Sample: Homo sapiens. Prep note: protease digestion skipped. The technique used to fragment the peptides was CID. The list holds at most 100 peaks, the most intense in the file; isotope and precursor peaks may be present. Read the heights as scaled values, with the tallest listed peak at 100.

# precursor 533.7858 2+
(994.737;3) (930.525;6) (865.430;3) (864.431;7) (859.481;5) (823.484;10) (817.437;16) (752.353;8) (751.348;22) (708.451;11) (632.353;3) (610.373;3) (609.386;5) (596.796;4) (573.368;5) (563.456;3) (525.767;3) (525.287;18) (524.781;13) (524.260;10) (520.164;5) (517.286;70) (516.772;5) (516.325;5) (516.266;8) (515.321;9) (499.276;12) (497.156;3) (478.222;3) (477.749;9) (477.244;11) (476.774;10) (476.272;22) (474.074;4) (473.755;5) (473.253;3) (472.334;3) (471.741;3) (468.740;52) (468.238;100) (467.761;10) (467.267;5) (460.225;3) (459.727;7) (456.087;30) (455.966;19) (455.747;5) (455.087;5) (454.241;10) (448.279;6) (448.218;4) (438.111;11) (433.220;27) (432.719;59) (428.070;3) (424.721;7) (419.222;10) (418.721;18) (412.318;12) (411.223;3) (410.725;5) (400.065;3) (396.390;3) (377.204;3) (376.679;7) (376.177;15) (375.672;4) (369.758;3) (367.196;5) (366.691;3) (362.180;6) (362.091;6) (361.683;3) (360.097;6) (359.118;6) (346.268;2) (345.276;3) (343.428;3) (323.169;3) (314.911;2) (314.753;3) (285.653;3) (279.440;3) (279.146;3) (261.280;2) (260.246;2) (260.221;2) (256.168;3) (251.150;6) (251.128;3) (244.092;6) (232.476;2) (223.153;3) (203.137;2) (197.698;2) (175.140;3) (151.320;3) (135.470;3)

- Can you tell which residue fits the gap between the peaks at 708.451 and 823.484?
  Difference 115.033, in line with aspartate (D) (residue mass 115.027).

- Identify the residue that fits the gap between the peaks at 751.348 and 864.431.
  Gap: 113.083 | Match: leucine or isoleucine (L/I) | Residue mass: 113.084

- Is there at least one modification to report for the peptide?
  No, nothing to report.

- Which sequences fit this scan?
  #1 DQDVRHLAL (0.99)

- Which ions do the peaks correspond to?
  203.137 -> y2; 244.092 -> b2; 359.118 -> b3; 376.177 -> b6^2; 376.679 -> b6^2 M+1; 432.719 -> b7^2; 433.220 -> b7^2 M+1; 459.727 -> b8-NH3^2; 460.225 -> b8-NH3^2 M+1; 467.267 -> y8-H2O^2; 467.761 -> y8-NH3^2; 468.238 -> b8^2; 468.740 -> b8^2 M+1; 476.272 -> y8^2; 476.774 -> y8^2 M+1; 524.781 -> parent-H2O^2; 609.386 -> y5; 708.451 -> y6; 751.348 -> b6; 752.353 -> b6 M+1; 823.484 -> y7; 864.431 -> b7; 865.430 -> b7 M+1

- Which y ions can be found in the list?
  y2, y5, y6, y7 and y8.

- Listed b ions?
  b2, b3, b6, b7 and b8.

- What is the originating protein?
  Dedicator of cytokinesis protein 10 (DOCK10, Q96BY6), residues 1168 to 1176.